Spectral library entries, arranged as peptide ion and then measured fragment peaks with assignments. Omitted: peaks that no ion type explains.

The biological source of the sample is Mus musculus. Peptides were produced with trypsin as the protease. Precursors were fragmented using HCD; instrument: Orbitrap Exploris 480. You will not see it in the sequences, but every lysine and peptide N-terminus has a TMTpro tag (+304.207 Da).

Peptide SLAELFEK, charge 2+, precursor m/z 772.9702
120.082 54 Imm-F
305.216 44 cleaved tag
314.174 6 LAE internal
364.254 8 a(1)
392.250 41 b(1)
451.324 65 y(1)
477.340 10 a(2)
487.324 8 b(2)-H2O
505.335 35 b(2)
548.379 10 a(3)
562.357 6 y(2)-H2O
576.373 44 b(3)
580.368 35 y(2)
677.421 13 a(4)
705.417 100 b(4)
727.437 44 y(3)
790.507 10 a(5)
818.502 63 b(5)
840.523 32 y(4)
937.575 10 a(6)
965.571 35 b(6)
969.566 16 y(5)
1040.604 19 y(6)
1094.615 26 b(7)
1153.692 10 y(7)
Posterior probability: 0.99

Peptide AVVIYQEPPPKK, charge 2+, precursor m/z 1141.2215
292.132 2 YQ internal
305.217 7 cleaved tag
348.259 6 a(1)
376.254 28 b(1)
421.175 1 YQE internal
447.328 6 a(2)
451.324 7 y(1)
475.324 41 b(2)
530.367 1 PK internal
546.398 5 a(3)
574.393 59 b(3)
627.419 2 PPK internal
659.483 5 a(4)
687.478 44 b(4)
724.473 7 PPPK internal
822.548 3 a(5)
850.543 19 b(5)
883.629 3 y(2)
950.609 3 a(6)
978.602 16 b(6)
980.683 33 y(3)
1077.736 47 y(4)
1079.649 3 a(7)
1107.646 21 b(7)
1132.709 2 prec-NH3(2+)
1174.790 100 y(5)
1204.699 3 b(8)
1285.823 8 y(6)-H2O
1303.834 5 y(6)
1414.869 3 y(7)-NH3
1431.897 2 y(7)
1594.958 7 y(8)
1708.044 3 y(9)
1807.108 2 y(10)
Posterior probability: 0.99